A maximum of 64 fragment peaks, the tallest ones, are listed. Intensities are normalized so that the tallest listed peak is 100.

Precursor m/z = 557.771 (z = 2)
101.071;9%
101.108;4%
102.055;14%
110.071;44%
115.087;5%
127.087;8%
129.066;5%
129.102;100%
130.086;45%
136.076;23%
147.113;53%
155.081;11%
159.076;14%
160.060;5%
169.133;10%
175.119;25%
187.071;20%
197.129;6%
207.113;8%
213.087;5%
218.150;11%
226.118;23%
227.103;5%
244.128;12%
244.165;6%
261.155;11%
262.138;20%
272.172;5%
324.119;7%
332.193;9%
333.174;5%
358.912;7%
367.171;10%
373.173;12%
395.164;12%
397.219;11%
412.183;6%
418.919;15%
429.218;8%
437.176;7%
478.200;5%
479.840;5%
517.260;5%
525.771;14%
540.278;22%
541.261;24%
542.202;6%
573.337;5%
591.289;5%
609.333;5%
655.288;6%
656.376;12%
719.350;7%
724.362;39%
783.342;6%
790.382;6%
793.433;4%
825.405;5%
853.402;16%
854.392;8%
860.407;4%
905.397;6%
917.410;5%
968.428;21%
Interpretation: DAAHM[Oxidation]LQANK [high]
Modified residues: oxidation on M5
Bond coverage: 8 of 9
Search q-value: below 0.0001
From protein: Sperm-associated antigen 7 (SPAG7, O75391)
Position in protein: 178-187
Species: Homo sapiens
Marked peaks: 147.113: y1+; 261.155: y2+; 332.193: y3+; 573.337: y5+; 429.218: y7++; 187.071: b2+; 395.164: b4+; 542.202: b5+; 655.288: b6+; 783.342: b7+; 854.392: b8+; 968.428: b9+; 129.102: y1-H2O+; 130.086: y1-NH3+; 244.128: y2-NH3+; 656.376: y6-CH4SO+; 793.433: y7-CH4SO+; 397.219: y7-CH4SO++; 478.200: b5-CH4SO+; 591.289: b6-CH4SO+; 719.350: b7-CH4SO+; 790.382: b8-CH4SO+; 159.076: a2+; 367.171: a4+; 525.771: parent-CH4SO++; 101.071: imm Q; 101.108: imm K; 110.071: imm H

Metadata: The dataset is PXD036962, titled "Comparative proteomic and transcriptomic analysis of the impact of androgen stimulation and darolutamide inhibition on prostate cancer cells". organism=Homo sapiens. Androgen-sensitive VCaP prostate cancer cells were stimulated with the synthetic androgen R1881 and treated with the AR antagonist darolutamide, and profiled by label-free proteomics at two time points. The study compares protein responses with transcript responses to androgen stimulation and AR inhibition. enzyme=trypsin. Data were collected with HCD fragmentation on Q Exactive Plus.